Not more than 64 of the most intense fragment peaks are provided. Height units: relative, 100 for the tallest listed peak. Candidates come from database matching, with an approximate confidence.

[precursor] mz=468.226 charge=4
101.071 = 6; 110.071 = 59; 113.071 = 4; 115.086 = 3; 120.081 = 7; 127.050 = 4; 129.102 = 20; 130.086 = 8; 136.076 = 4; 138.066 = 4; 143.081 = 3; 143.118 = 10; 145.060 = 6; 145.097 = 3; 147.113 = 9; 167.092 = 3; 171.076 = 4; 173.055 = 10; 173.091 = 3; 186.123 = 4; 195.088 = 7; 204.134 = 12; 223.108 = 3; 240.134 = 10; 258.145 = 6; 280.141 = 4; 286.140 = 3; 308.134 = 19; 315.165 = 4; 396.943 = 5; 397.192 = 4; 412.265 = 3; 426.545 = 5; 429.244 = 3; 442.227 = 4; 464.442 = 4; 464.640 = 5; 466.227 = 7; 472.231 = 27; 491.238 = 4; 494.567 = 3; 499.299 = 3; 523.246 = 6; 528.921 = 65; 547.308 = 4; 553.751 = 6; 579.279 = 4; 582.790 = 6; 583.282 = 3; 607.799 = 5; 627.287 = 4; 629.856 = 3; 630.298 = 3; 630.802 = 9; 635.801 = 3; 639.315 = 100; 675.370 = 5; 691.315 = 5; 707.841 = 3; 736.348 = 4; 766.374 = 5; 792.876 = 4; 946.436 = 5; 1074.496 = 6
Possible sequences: {"DGLP[Oxidation]GHP[Oxidation]GQRGETGFQGK": "90%"}
Calculated mass: 1868.8765 Da; Explained intensity: 77%; Backbone bonds with an ion: 10 of 17; Order not fixed by the main ion series: D1-G2, G8-G11, E12-G14, F15-Q16
Peak identities: 639.32 y12++, 528.92 y15+++, 110.07 H immonium, 472.23 y13+++, 129.10 y1-H2O, 308.13 internal-P[Oxidation]GH, 204.13 y2, 240.13 y4++, 173.06 b2, 147.11 y1, 630.80 y12-NH3++, 130.09 y1-NH3, 120.08 F immonium, 195.09 internal-GH, 582.79 y11++, 145.06 a2, 101.07 Q immonium, 258.15 a3, 426.55 y12+++, 766.37 y7, 396.94 y15++++, 186.12 y2-H2O, 491.24 y14+++, 792.88 y15++, 736.35 y14++, 315.17 y3-NH3, 171.08 internal-P[Oxidation]G, 397.19 y15++++ iso1, 143.08 internal-P[Oxidation]G-CO, 167.09 internal-GH-CO, 286.14 b3, 707.84 y13++

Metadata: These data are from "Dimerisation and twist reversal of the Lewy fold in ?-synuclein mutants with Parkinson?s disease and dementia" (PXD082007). Sample: Homo sapiens. Recorded for this sample: material: brain; extract: sarkosyl-insoluble fraction; method: label-free LC-MS/MS, Q Exactive Plus. The protein sample was treated with trypsin for digestion. Precursor fragmentation: HCD.